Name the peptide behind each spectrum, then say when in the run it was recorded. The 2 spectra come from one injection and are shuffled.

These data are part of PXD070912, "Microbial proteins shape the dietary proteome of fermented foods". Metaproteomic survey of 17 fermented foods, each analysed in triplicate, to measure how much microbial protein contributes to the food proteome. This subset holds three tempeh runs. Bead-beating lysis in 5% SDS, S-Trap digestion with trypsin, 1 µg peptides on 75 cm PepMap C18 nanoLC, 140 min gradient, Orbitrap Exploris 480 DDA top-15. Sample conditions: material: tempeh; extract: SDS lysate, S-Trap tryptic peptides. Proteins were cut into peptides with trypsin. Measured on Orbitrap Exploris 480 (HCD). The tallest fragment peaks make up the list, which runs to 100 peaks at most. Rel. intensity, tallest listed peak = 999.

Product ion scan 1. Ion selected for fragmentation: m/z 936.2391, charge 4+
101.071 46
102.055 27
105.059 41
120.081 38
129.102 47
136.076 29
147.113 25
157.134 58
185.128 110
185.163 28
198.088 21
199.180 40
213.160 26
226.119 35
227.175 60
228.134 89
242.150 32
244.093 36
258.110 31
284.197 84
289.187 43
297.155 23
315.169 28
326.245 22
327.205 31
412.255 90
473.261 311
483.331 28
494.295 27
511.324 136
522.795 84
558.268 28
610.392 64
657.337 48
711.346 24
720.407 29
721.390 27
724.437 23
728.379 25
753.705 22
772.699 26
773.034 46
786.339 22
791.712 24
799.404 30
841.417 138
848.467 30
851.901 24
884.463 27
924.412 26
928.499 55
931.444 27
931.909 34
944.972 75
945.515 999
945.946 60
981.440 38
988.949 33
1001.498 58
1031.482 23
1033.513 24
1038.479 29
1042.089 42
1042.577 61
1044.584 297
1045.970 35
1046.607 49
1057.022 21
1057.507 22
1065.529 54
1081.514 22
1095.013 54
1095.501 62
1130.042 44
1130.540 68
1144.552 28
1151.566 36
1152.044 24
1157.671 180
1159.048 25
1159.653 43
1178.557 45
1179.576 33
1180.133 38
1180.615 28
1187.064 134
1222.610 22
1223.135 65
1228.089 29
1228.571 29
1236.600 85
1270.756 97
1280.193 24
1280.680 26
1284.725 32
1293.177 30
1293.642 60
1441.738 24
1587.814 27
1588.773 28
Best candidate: ALVQVVNC(cam)N(deam)GERVFDGELQEGGVLIVPQNFAVAAK (prob. 0.85)
Fragment matches: imm Q = 101.071; imm E = 102.055; imm F = 120.081; y1-H2O = 129.102; y1 = 147.113; a2 = 157.134; b2 = 185.128; int. LV-CO = 185.163; int. LI-CO = 199.180; int. LV = 213.160; int. PQ = 226.119; int. LI = 227.175; int. VQ = 228.134; int. LQ = 242.150; int. EGG = 244.093; int. QE = 258.110; b3 = 284.197; y3 = 289.187; int. VLI = 326.245; int. VQV = 327.205; b4 = 412.255; y9++ = 473.261; a5 = 483.331; b5-NH3 = 494.295; b5 = 511.324; y10++ = 522.795; int. PQNFA = 558.268; b6 = 610.392; int. PQNFAV = 657.337; y7 = 720.407; b7 = 724.437; y8 = 848.467; b8 = 884.463; y9-NH3 = 928.499; y9 = 945.515; b18++ = 1001.498; y10 = 1044.584; b19++ = 1065.529; b20++ = 1130.042; b20++ isotope = 1130.540; y11 = 1157.671; b22-NH3++ = 1178.557; b22++ = 1187.064; b23-NH3++ = 1228.089; b23++ = 1236.600; y12 = 1270.756; b14 = 1587.814
Recorded at 109.8 min

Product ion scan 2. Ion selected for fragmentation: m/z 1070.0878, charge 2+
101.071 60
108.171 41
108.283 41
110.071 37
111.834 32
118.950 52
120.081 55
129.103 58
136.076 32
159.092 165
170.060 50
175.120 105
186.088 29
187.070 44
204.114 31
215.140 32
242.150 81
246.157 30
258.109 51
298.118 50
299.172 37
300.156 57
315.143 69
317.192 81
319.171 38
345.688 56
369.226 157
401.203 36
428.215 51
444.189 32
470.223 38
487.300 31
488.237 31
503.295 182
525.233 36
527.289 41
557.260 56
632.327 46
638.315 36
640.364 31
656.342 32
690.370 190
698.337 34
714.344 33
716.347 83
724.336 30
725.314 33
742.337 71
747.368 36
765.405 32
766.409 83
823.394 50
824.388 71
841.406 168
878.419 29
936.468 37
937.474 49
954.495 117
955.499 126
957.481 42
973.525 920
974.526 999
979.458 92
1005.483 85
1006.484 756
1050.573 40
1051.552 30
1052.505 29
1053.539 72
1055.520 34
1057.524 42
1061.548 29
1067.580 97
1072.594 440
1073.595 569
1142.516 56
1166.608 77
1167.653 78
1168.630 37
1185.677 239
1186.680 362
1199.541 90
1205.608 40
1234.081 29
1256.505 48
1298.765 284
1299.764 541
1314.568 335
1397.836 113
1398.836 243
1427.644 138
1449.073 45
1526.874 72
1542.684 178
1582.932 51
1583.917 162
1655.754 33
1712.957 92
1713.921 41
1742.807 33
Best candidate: GELQEGQVLIVPQNFAVAAR (prob. 0.99)
Fragment matches: imm Q = 101.071; imm F = 120.081; y1 = 175.120; b2 = 187.070; int. AVA = 242.150; y2 = 246.157; b3 = 300.156; y3 = 317.192; b4 = 428.215; y5 = 487.300; b5 = 557.260; a7 = 714.344; b7-H2O = 724.336; b7-NH3 = 725.314; b7 = 742.337; b8-H2O = 823.394; b8-NH3 = 824.388; b8 = 841.406; b9-H2O = 936.468; b9-NH3 = 937.474; b9 = 954.495; b9 isotope = 955.499; y9 = 973.525; y9 isotope = 974.526; b10 = 1067.580; y10 = 1072.594; y10 isotope = 1073.595; y11 = 1185.677; y12 = 1298.765; y13 = 1397.836; y15 = 1582.932
Recorded at 92.7 min